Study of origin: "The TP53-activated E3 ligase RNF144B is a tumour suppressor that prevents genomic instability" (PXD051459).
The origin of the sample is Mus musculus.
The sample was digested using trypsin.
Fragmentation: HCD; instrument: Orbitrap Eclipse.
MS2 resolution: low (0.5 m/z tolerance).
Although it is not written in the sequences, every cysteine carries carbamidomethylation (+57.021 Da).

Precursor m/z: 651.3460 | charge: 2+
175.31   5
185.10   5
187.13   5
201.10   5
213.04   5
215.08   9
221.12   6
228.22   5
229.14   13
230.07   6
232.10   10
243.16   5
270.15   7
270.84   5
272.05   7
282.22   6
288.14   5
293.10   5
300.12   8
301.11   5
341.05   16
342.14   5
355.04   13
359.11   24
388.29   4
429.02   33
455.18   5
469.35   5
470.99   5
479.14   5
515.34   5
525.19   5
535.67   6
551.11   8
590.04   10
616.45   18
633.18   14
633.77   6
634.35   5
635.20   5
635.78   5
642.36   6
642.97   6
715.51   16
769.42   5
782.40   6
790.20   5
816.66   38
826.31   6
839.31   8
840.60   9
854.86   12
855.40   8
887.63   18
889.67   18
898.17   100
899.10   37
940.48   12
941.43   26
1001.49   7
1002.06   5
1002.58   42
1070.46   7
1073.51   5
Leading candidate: GGNAN[Deamidated]ATVTQVLR
Assignment confidence: probable
Alternatives: GGN[Deamidated]ANATVTQVLR (outside chance)
Too few site-determining ions to place the modification firmly.
Modified residues: deamidation on N5
Molecular formula: C53H92N18O20
Mass error: +3.0 ppm
Share of listed intensity explained: 27%
Protein: Ribosome production factor 2 homolog (Rpf2, Q9JJ80)
Location: 38-50
Observed mass: 1300.677 Da
Order taken from the database: G1-N3, Q10-V11
What each peak is (first sequence): y1 (175.31); a3 (201.10); b3 (229.14); y2-H2O (270.15); b4-H2O (282.22); y2 (288.14); b4 (300.12); y4 (515.34); y5 (616.45); p-H2O²⁺ (642.36); y6 (715.51); b9-H2O (769.42); y7 (816.66); y8 (887.63); y9 (1002.58)